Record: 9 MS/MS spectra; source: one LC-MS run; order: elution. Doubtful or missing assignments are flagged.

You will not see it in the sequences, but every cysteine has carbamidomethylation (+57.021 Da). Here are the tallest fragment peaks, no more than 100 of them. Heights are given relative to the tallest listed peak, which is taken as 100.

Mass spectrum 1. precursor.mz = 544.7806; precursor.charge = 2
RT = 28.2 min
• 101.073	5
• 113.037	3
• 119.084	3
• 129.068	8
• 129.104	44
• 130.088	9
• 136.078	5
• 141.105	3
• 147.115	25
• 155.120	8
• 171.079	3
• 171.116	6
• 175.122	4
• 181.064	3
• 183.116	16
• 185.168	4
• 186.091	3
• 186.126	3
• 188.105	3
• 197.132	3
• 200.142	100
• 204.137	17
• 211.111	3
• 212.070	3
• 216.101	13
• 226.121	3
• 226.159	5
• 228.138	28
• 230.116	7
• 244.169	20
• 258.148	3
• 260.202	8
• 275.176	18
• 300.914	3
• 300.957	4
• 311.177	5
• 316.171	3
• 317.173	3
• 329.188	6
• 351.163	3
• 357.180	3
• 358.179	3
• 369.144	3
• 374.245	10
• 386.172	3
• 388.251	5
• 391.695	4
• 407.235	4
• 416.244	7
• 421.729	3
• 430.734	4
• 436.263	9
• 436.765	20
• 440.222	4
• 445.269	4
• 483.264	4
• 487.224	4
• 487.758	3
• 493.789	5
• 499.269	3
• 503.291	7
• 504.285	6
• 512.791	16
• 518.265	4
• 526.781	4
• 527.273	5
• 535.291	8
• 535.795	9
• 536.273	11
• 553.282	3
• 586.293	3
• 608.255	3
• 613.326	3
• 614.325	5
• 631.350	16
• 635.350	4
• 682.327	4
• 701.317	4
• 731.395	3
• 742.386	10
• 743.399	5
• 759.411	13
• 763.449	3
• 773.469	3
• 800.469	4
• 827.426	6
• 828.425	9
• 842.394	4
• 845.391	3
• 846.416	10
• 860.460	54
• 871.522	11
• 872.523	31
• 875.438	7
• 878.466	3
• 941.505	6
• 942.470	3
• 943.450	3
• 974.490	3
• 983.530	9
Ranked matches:
#1 NNN[-17.0265]KVEYPK 75%
Ion assignments: 129.104 (y1-H2O), 130.088 (y1-NH3), 136.078 (imm Y), 147.115 (y1), 212.070 (b2-NH3), 226.159 (y2-H2O), 244.169 (y2), 407.235 (y3), 421.729 (y7-H2O^2+), 430.734 (y7^2+), 487.758 (y8^2+), 518.265 (y4-H2O), 553.282 (b5), 635.350 (y5), 682.327 (b6), 763.449 (y6), 845.391 (b7), 860.460 (y7)

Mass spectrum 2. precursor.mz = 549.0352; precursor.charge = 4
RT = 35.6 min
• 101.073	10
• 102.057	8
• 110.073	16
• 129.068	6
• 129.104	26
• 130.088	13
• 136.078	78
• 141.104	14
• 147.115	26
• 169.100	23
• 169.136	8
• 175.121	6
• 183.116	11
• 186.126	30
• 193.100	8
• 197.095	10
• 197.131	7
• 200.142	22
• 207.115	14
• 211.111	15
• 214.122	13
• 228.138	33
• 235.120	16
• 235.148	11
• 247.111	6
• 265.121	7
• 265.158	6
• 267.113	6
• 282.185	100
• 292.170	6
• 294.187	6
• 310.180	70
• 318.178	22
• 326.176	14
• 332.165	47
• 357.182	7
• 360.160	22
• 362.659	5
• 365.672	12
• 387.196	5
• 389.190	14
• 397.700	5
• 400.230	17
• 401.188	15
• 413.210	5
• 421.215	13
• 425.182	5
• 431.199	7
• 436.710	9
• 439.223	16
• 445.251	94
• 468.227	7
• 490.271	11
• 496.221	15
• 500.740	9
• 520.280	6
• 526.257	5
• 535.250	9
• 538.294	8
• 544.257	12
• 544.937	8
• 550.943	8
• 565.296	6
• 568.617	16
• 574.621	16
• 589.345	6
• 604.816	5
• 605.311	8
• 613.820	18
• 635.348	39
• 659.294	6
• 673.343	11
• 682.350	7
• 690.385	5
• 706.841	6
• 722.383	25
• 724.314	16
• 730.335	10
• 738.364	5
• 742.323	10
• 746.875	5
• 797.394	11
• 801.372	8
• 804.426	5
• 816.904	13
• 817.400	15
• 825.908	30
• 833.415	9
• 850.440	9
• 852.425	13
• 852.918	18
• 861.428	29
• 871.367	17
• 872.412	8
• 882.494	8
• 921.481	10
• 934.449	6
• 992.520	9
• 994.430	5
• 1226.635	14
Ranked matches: no reliable match

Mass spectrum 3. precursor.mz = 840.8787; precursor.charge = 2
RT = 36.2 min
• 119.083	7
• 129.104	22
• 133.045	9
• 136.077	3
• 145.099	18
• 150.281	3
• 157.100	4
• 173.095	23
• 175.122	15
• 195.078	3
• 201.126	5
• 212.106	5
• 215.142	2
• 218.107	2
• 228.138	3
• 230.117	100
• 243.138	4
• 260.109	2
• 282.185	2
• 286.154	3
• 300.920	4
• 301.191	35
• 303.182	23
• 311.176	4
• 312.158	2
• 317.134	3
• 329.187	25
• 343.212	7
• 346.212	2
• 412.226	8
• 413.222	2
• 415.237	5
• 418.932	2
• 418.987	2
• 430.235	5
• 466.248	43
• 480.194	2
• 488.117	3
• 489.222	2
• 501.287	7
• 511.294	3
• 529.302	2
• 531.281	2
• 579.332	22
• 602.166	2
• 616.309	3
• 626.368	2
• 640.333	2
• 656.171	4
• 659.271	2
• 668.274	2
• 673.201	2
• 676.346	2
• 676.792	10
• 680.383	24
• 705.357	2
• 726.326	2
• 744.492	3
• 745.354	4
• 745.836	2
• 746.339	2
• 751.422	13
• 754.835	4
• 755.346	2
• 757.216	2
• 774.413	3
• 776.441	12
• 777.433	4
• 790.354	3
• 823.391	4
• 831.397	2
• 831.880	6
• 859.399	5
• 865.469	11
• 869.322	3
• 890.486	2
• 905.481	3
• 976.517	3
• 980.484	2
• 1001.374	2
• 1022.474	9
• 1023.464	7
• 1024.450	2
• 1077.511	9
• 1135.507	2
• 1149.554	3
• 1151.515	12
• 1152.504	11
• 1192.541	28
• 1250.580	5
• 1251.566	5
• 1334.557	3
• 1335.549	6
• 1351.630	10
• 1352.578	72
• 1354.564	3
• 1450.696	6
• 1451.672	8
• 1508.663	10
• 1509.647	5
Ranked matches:
#1 TAGVCDD[-18.0106]DNATLYQR 70%
#2 TAGVCDDD[-18.0106]NATLYQR 10%
#3 TAGVCD[-18.0106]DDNATLYQR 5%
Too few site-determining ions to place the modification firmly.
Ion assignments for the first candidate: 129.104 (int. GV-CO), 133.045 (imm C(cam)), 136.077 (imm Y), 145.099 (a2), 157.100 (int. GV), 173.095 (b2), 175.122 (y1), 212.106 (b3-H2O), 215.142 (int. TL), 228.138 (int. AGV), 230.117 (b3), 260.109 (int. VC), 286.154 (y2-NH3), 301.191 (a4), 303.182 (y2), 311.176 (b4-H2O), 317.134 (int. GVC), 329.187 (b4), 466.248 (y3), 488.117 (int. CDD[-18.0106]D), 489.222 (b5), 579.332 (y4), 668.274 (y11-NH3^2+), 676.792 (y11^2+), 680.383 (y5), 726.326 (y12^2+), 745.836 (y13-H2O^2+), 746.339 (y13-H2O^2+ 13C), 751.422 (y6), 754.835 (y13^2+), 790.354 (y14^2+), 831.880 (prec-H2O^2+), 865.469 (y7), 980.484 (y8), 1001.374 (b10), 1077.511 (y9), 1192.541 (y10), 1334.557 (y11-H2O), 1335.549 (y11-NH3), 1352.578 (y11), 1508.663 (y13)

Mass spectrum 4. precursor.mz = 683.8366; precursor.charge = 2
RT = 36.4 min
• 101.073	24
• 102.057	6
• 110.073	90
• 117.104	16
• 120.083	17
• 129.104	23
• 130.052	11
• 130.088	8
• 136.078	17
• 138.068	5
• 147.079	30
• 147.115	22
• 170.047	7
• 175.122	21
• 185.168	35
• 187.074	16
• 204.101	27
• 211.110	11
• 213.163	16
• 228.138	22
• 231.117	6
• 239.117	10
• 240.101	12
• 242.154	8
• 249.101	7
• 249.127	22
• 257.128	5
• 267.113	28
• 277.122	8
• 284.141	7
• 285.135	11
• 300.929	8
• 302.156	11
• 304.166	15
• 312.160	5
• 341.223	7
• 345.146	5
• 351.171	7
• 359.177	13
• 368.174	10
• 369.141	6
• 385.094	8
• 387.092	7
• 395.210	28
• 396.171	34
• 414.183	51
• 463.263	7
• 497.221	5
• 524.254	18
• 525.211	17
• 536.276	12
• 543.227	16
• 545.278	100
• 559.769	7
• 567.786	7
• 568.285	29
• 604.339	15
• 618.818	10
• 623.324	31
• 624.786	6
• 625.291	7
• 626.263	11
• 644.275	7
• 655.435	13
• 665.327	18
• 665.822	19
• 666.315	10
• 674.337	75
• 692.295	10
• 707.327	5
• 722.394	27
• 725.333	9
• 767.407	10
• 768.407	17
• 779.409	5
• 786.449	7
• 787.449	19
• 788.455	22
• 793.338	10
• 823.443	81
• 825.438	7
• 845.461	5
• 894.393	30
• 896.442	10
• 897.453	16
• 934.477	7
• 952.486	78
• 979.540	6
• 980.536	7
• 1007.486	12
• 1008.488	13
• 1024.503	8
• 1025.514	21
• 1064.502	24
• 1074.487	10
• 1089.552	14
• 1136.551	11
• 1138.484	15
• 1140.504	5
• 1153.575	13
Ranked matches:
#1 EFHETVVEGYR via the M+1 peak 99%
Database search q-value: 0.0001
Ion assignments: 102.057 (a1), 110.073 (imm H), 120.083 (imm F), 136.078 (imm Y), 175.122 (y1), 187.074 (int. EG), 239.117 (int. HE-CO), 249.101 (int. HE-H2O), 249.127 (a2), 267.113 (int. HE), 277.122 (b2), 395.210 (y3), 396.171 (b3-H2O), 414.183 (b3), 524.254 (y4), 525.211 (b4-H2O), 536.276 (y9-H2O^2+), 543.227 (b4), 545.278 (y9^2+), 618.818 (y10^2+), 623.324 (y5), 626.263 (b5-H2O), 644.275 (b5), 722.394 (y6), 725.333 (b6-H2O), 823.443 (y7), 934.477 (y8-H2O), 952.486 (y8), 1089.552 (y9)

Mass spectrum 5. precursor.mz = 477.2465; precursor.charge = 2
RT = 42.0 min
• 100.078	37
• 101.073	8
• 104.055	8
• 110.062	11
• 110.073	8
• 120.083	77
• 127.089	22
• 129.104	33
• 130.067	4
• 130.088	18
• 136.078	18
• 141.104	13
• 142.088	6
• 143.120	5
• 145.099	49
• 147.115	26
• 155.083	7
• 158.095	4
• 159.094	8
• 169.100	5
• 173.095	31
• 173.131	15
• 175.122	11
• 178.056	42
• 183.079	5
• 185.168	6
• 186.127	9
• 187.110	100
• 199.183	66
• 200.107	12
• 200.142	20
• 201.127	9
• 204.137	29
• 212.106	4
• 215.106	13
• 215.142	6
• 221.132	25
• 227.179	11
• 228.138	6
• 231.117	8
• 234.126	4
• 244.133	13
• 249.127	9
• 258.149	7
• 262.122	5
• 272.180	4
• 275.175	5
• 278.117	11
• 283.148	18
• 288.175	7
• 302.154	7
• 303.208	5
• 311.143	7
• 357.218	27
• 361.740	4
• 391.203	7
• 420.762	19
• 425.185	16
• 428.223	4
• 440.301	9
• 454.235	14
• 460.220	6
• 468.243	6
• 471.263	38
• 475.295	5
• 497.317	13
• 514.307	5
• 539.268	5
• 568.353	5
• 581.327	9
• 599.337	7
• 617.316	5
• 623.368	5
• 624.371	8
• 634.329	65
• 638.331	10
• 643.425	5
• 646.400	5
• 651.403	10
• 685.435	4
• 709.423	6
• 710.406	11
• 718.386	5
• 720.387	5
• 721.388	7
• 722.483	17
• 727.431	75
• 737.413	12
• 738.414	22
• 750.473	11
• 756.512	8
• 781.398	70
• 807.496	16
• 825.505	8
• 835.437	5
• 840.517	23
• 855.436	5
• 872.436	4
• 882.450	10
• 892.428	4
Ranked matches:
#1 ATFYNIN[-17.0265]K 70%
#2 ATFYN[-17.0265]INK 5%
Too few site-determining ions to place the modification firmly.
Ion assignments for the first candidate: 120.083 (imm F), 129.104 (y1-H2O), 130.088 (y1-NH3), 136.078 (imm Y), 145.099 (a2), 147.115 (y1), 155.083 (b2-H2O), 173.095 (b2), 244.133 (y2), 302.154 (b3-H2O), 357.218 (y3), 391.203 (y6^2+), 425.185 (int. FYN), 454.235 (y4-NH3), 468.243 (prec-H2O^2+), 471.263 (y4), 634.329 (y5), 781.398 (y6), 882.450 (y7)

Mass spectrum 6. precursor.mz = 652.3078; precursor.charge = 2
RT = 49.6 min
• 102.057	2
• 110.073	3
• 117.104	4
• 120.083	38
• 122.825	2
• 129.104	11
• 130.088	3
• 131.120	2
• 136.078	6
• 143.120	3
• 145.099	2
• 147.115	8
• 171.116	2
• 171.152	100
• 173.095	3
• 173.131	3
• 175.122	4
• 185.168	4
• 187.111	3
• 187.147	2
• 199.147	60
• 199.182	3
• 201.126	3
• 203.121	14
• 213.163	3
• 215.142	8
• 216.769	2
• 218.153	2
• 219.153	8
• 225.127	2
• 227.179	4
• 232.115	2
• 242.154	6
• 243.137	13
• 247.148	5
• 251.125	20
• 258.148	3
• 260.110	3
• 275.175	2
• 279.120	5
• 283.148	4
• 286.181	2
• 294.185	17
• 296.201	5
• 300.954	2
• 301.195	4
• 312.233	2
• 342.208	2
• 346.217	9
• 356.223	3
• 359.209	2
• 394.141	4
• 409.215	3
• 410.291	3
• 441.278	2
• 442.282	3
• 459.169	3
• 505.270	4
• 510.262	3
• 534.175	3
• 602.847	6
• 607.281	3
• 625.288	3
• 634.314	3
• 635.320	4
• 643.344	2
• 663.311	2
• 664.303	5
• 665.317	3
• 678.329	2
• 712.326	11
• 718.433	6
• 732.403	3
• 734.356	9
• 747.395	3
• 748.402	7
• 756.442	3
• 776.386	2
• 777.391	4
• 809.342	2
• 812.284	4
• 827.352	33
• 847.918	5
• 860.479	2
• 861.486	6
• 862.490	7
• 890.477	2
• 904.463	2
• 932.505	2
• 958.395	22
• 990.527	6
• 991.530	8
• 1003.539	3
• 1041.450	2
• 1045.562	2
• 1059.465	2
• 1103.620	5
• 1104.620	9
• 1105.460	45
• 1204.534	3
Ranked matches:
#1 VVFMDSS[+27.9949]TDFK 85%
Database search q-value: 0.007
Ion assignments: 120.083 (imm F), 129.104 (y1-H2O), 130.088 (y1-NH3), 147.115 (y1), 171.152 (a2), 199.147 (b2), 219.153 (int. VF-CO), 247.148 (int. VF), 251.125 (int. FM-CO), 279.120 (int. FM), 294.185 (y2), 346.217 (b3), 409.215 (y3), 510.262 (y4), 607.281 (y5-H2O), 625.288 (y5), 712.326 (y6), 809.342 (y7-H2O), 827.352 (y7), 958.395 (y8), 1105.460 (y9), 1204.534 (y10)

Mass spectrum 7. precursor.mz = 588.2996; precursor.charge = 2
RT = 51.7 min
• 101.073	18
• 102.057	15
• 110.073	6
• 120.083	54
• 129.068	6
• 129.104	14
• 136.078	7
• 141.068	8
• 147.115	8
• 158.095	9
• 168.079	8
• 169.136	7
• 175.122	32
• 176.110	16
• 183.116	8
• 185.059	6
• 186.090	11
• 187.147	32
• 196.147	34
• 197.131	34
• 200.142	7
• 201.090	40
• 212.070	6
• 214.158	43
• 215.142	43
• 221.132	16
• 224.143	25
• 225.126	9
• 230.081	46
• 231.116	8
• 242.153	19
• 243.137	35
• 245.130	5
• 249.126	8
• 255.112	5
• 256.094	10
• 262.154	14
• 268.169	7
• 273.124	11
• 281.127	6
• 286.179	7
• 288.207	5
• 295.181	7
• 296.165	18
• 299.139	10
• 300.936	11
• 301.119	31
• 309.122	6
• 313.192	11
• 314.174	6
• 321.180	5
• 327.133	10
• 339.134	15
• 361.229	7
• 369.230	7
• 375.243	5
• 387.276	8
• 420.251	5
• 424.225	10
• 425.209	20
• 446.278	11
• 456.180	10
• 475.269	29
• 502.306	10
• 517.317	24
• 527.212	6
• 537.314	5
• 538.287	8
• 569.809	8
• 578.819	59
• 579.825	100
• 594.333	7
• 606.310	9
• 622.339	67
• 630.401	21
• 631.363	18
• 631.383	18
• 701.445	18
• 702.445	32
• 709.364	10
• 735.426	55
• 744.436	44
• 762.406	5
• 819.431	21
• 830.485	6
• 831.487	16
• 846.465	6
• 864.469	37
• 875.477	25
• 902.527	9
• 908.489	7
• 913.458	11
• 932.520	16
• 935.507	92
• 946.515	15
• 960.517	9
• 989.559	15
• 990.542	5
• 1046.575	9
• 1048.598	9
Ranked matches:
#1 DNAMLEDVIR 90%
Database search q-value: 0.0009
Ion assignments: 102.057 (imm E), 158.095 (y1-NH3), 175.122 (y1), 212.070 (b2-H2O), 230.081 (b2), 273.124 (a3), 288.207 (y2), 301.119 (b3), 387.276 (y3), 502.306 (y4), 744.436 (y6), 875.477 (y7), 946.515 (y8)

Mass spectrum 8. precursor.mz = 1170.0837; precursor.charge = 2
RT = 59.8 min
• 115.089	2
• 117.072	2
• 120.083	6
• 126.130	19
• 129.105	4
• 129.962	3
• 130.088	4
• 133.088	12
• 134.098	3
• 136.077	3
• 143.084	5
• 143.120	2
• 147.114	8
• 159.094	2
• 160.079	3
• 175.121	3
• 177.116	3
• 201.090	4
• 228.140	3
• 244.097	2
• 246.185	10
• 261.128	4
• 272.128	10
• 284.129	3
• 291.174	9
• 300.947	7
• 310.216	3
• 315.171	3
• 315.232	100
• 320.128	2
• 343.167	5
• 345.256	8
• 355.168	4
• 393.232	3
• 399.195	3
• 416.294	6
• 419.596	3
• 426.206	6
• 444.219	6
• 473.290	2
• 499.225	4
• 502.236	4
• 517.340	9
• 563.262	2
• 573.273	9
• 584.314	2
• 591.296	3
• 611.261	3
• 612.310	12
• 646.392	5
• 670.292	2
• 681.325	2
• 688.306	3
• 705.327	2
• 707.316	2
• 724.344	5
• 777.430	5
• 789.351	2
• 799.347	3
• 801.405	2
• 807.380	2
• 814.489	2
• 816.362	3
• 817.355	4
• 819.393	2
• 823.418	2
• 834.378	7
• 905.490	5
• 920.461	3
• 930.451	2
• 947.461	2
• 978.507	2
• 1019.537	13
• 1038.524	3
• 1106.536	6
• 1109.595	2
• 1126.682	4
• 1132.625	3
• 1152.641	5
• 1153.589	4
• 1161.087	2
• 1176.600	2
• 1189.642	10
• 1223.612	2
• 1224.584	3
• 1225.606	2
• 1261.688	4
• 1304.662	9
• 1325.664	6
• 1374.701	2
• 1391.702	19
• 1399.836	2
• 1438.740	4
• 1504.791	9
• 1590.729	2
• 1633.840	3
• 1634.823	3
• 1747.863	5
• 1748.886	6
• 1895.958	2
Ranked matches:
#1 AAEATFNELSDGLNQMETAVVK via the M+1 peak 99%
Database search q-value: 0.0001
Ion assignments: 115.089 (a2), 120.083 (imm F), 129.105 (y1-H2O), 130.088 (y1-NH3), 143.084 (b2), 147.114 (y1), 246.185 (y2), 272.128 (b3), 315.171 (a4), 343.167 (b4), 345.256 (y3), 416.294 (y4), 426.206 (b5-H2O), 444.219 (b5), 517.340 (y5), 573.273 (b6-H2O), 646.392 (y6), 688.306 (b7-NH3), 705.327 (b7), 777.430 (y7), 816.362 (b8-H2O), 817.355 (b8-NH3), 834.378 (b8), 905.490 (y8), 947.461 (b9), 1019.537 (y9), 1132.625 (y10), 1189.642 (y11), 1304.662 (y12), 1391.702 (y13), 1504.791 (y14), 1633.840 (y15), 1747.863 (y16)

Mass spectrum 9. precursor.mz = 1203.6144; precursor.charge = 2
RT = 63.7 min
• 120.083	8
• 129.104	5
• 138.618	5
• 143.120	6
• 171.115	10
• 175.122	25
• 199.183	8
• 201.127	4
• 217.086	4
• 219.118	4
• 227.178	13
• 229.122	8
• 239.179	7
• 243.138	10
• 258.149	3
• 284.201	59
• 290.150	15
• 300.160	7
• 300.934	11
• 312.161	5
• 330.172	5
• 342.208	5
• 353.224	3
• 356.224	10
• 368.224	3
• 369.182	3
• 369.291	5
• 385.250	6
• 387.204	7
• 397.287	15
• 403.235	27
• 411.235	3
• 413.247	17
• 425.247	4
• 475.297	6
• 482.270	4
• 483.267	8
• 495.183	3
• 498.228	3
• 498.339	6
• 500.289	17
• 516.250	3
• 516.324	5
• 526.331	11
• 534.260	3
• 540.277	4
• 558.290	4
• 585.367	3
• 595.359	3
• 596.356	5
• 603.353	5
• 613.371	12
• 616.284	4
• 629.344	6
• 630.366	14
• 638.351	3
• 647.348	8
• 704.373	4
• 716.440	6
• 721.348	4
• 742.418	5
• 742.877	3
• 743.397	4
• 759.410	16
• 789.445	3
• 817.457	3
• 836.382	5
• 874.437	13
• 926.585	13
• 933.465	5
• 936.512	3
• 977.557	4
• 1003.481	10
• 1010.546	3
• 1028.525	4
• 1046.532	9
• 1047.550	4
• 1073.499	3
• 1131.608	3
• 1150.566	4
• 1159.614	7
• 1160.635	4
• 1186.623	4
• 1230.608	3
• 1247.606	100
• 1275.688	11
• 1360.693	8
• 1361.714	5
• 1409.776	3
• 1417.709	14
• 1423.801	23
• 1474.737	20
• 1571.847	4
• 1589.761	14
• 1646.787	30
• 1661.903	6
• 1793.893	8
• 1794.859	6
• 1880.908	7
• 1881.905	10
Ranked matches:
#1 GIIIESFGN[+0.9840]GGLPFEDENILDR 99%
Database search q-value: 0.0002
Ion assignments: 120.083 (imm F), 143.120 (a2), 171.115 (b2), 175.122 (y1), 199.183 (int. II-CO), 201.127 (int. LD-CO), 217.086 (int. ES), 227.178 (int. II), 229.122 (int. LD), 243.138 (int. IE), 284.201 (b3), 290.150 (y2), 312.161 (int. IES-H2O), 330.172 (int. IES), 342.208 (int. ILD), 356.224 (int. IIE), 369.291 (a4), 397.287 (b4), 403.235 (y3), 498.339 (a5), 516.324 (y4), 526.331 (b5), 595.359 (b6-H2O), 630.366 (y5), 742.418 (b7-H2O), 759.410 (y6), 817.457 (b8), 874.437 (y7), 1003.481 (y8), 1028.525 (b11-H2O), 1046.532 (b11), 1159.614 (b12), 1247.606 (y10), 1360.693 (y11), 1417.709 (y12), 1474.737 (y13), 1589.761 (y14), 1646.787 (y15), 1880.908 (y17), 1881.905 (y17 13C)

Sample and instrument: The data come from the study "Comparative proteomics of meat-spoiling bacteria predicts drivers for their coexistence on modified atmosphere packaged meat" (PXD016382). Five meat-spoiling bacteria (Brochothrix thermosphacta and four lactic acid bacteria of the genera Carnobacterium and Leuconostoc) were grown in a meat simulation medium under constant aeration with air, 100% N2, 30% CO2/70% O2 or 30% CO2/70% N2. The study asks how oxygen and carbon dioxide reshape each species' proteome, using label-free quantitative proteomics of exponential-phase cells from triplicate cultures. Conditions of this sample: material: bacterial cells; medium: meat simulation medium; time: exponential growth phase. The digest was prepared with trypsin. Fragmentation by HCD; spectra measured on Q Exactive HF-X.